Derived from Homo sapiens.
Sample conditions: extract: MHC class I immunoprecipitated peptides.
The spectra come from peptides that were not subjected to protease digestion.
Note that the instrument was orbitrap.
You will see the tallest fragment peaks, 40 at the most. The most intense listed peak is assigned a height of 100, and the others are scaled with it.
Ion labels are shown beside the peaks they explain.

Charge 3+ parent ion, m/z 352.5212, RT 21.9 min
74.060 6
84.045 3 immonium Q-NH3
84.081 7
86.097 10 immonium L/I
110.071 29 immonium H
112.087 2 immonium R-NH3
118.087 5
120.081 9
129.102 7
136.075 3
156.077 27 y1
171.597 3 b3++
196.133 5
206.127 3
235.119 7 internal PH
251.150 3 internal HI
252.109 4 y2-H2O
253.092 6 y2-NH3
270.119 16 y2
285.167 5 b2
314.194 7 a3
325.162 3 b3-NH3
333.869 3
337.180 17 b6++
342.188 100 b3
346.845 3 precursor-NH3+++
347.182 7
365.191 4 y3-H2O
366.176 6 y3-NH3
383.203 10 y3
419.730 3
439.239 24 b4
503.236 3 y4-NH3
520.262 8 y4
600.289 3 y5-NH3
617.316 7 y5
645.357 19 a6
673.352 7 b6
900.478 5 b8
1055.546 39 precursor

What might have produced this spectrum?
RQGPPHINH
Certainty: 99%

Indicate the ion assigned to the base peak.
The identity of the m/z 342.188 peak is b3: the first 3 residues (RQG), charge 1+.

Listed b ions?
b2, b3, b4, b6 and b8.